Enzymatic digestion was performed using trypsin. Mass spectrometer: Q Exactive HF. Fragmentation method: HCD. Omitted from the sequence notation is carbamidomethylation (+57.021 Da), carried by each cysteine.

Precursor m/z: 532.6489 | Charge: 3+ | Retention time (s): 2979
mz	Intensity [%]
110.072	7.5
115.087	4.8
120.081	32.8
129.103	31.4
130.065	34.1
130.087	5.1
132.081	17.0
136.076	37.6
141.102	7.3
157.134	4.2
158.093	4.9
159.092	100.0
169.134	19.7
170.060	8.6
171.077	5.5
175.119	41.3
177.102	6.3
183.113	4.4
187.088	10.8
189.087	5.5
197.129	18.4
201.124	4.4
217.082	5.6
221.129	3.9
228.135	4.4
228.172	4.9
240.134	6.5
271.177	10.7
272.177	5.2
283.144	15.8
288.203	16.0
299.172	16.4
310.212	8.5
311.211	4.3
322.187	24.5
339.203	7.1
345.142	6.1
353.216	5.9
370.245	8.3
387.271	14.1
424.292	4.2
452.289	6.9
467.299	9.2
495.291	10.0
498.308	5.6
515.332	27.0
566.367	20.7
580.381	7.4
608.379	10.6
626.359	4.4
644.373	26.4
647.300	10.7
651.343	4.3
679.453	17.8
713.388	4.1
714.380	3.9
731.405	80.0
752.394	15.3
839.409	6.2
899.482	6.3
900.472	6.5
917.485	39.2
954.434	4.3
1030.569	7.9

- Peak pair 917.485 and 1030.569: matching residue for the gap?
  The gap comes to 113.084. The residue that fits is leucine or isoleucine (L/I), residue mass 113.084.

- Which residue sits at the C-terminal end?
  It is arginine (R).

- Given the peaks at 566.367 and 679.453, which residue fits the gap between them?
  Observed 113.086, residue mass 113.084, matched to leucine or isoleucine (L/I).

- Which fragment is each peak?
  141.10 (b3-H2O²⁺), 158.09 (y1-NH3), 159.09 (immonium W), 169.13 (int(PV-CO)), 175.12 (y1), 189.09 (int(SE-CO)), 197.13 (int(PV)), 217.08 (int(SE)), 228.14 (int(QV)), 228.17 (b2), 240.13 (int(AAP)), 271.18 (y2-NH3), 288.20 (y2), 310.21 (int(PVL)), 339.20 (int(AAPV)), 345.14 (int(SEQ)), 353.22 (b4-NH3), 370.25 (b4), 387.27 (y3), 467.30 (b5), 498.31 (y4-NH3), 515.33 (y4), 566.37 (b6), 626.36 (y5-H2O), 644.37 (y5), 679.45 (b7), 713.39 (y6-H2O), 714.38 (y6-NH3), 731.41 (y6), 899.48 (y7-H2O), 917.49 (y7), 1030.57 (y8)

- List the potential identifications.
  VKAAPVLWSEQVLR - 98%